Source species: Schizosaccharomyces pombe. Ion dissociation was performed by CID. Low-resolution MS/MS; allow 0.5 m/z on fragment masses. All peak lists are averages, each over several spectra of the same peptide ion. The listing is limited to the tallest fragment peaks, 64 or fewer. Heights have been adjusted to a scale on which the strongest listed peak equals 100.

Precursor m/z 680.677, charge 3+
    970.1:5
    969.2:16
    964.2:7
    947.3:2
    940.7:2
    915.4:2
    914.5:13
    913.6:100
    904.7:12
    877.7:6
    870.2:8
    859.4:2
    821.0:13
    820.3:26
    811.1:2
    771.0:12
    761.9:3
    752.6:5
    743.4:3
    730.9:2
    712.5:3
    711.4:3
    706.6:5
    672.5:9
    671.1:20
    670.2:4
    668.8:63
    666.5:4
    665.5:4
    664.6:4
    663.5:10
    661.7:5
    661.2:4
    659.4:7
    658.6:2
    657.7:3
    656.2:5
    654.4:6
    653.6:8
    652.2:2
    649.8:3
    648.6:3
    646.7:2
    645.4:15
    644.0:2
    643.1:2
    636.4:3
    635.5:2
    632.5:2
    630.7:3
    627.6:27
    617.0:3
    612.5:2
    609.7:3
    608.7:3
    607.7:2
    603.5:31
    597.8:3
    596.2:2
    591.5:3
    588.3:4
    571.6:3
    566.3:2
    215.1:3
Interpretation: LTSVVETEHEYYTELVK
Conf.: 0.99
Also possible: nothing close
Modifications: none; Formula: C92H142N20O32; Theoretical neutral mass: 2039.0099 Da; Backbone bonds with an ion: 5 of 16; Protein's organism: Schizosaccharomyces pombe; Order taken from the database: S3-V4, E6-E8, H9-K17
Fragment assignments:
591.5  y(9)++
771.0  y(12)++ +ETE
820.3  y(13)++ +V
913.6  y(15)++ +SV
964.2  y(16)++ +T
215.1  b(2) +LT
859.4  b(8)
904.7  y(15)-H2O++
603.5  y(15)-H2O+++